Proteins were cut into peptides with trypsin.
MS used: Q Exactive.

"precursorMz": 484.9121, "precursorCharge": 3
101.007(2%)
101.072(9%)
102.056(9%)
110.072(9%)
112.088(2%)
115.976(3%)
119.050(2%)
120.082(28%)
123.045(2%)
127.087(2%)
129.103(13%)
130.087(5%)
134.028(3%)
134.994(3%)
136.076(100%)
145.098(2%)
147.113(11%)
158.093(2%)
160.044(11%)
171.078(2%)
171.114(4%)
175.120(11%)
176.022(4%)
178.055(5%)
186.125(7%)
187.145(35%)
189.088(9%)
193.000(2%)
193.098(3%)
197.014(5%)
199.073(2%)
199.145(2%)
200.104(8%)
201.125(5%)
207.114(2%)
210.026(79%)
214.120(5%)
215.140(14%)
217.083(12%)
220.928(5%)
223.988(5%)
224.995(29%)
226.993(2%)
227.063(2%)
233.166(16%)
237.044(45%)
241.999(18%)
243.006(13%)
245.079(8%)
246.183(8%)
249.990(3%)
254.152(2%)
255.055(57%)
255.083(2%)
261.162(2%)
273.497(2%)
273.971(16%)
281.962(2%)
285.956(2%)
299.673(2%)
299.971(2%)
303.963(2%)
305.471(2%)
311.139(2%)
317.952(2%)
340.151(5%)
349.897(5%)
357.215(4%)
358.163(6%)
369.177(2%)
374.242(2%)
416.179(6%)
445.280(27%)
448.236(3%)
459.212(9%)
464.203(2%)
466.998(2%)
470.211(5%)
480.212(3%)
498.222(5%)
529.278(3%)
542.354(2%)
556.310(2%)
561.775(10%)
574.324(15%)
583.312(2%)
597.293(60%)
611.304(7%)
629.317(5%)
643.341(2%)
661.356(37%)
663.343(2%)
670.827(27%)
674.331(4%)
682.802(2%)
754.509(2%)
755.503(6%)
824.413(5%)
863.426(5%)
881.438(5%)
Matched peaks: 147.113 y1 | 246.183 y2 | 374.242 y3 | 445.280 y4 | 574.324 y5 | 661.356 y6 | 824.413 y7 | 881.438 y8 | 215.140 b2 | 459.212 b4 | 629.317 b6 | 129.103 y1-H2O | 130.087 y1-NH3 | 357.215 y3-NH3 | 556.310 y5-H2O | 643.341 y6-H2O | 863.426 y8-H2O | 611.304 b6-H2O | 187.145 a2 | 340.151 int LED-H2O | 358.163 int LED | 416.179 int SEAQ | 101.072 immonium Q | 102.056 immonium E | 136.076 immonium Y
Likeliest peptide: TLEDLGYSEAQVK
Estimated confidence: confident, 99%
Chemical formula: C63H101N15O24; Calculated mass: 1451.7144 Da; Explained intensity: 36%; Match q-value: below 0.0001; Observed mass: 1451.714 Da; Order not fixed by the main ion series: T1-L2, E3-D4